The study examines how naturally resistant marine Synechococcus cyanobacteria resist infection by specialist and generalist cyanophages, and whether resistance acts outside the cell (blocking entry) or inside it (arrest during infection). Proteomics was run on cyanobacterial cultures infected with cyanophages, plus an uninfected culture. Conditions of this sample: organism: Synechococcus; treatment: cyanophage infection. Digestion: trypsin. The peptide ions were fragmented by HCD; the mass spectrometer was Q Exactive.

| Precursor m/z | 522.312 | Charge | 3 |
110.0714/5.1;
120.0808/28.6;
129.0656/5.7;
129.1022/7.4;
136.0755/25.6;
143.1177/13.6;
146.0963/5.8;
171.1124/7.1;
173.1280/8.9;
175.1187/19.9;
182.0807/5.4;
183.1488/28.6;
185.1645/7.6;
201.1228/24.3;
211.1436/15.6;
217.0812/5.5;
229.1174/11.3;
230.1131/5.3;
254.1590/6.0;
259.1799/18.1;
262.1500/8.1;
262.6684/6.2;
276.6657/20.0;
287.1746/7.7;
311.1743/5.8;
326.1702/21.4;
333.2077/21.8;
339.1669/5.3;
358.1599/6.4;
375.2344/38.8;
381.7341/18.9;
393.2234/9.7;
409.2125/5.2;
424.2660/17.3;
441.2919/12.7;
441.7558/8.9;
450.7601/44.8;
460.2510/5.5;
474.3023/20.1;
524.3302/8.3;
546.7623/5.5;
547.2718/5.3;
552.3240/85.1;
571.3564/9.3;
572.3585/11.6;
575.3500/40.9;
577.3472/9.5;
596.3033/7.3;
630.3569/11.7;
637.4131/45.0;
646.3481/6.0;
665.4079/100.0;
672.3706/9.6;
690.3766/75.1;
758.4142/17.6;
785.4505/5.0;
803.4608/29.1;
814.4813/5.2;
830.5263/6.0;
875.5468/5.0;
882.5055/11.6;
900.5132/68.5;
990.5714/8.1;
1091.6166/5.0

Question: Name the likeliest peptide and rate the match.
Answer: RPGLQLPLDTVISR
Estimated confidence: firm
Other contenders: none

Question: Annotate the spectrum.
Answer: 175.1187 [y1] | 262.1500 [y2] | 375.2344 [y3] | 474.3023 [y4] | 575.3500 [y5] | 690.3766 [y6] | 803.4608 [y7] | 900.5132 [y8] | 450.7601 [y8 2+] | 254.1590 [b2] | 424.2660 [b4] | 552.3240 [b5] | 276.6657 [b5 2+] | 665.4079 [b6] | 333.2077 [b6 2+] | 381.7341 [b7 2+] | 875.5468 [b8] | 990.5714 [b9] | 1091.6166 [b10] | 672.3706 [y6-H2O] | 785.4505 [y7-H2O] | 882.5055 [y8-H2O] | 441.7558 [y8-H2O 2+] | 524.3302 [a5] | 637.4131 [a6] | 143.1177 [GL-CO internal] | 171.1124 [GL internal] | 173.1280 [TV-CO internal] | 183.1488 [LP-CO internal] | 201.1228 [TV internal] | 211.1436 [LP internal] | 217.0812 [DT internal] | 229.1174 [LD internal] | 326.1702 [PLD internal]

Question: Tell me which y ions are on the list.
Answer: y1, y2, y3, y4, y5, y6, y7 and y8.